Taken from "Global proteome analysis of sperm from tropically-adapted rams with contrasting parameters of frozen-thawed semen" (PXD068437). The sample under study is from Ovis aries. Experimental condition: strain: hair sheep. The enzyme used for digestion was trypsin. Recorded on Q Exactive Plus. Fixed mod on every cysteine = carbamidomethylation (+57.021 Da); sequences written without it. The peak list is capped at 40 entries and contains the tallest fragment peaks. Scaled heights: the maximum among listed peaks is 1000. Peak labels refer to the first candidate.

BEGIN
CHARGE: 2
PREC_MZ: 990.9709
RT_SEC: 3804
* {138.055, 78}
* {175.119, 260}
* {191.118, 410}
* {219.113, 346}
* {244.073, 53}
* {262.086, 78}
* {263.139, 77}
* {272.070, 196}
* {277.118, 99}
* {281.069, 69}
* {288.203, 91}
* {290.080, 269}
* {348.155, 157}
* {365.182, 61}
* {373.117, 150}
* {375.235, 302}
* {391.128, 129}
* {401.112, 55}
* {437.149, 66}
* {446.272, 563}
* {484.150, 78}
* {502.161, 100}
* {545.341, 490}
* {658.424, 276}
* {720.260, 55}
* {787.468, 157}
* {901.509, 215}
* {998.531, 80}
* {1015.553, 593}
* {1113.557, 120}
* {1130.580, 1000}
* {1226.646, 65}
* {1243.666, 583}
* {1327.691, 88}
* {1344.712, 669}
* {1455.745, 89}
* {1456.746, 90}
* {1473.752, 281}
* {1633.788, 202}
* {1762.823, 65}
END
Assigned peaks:
- 175.119: y1 +R
- 288.203: y2 +I
- 375.235: y3 +S
- 446.272: y4 +A
- 545.341: y5 +V
- 658.424: y6 +I
- 787.468: y7 +E
- 901.509: y8 +N
- 1015.553: y9 +N
- 1130.580: y10 +D
- 1243.666: y11 +L
- 1344.712: y12 +T
- 1473.752: y13 +E
- 1633.788: y14 +C
- 1762.823: y15 +E
- 219.113: b2 +AF
- 348.155: b3 +E
- 998.531: y9-NH3
- 1113.557: y10-NH3
- 1226.646: y11-NH3
- 1327.691: y12-NH3
- 1455.745: y13-H2O
- 720.260: b6-H2O
- 191.118: a2
- 262.086: internal EC-CO
- 272.070: internal EC-H2O
- 277.118: internal FE
- 290.080: internal EC
- 373.117: internal CET-H2O
- 391.128: internal CET
- 437.149: internal FEC
- 1456.746: y13-H2O M+1
Possible sequences:
* AFECETLDNNEIVASIR [99%]
Elemental formula: C83H133N23O31S
Precursor error: +0.7 ppm
Matched intensity: 94%
Backbone bonds with an ion: 15 of 16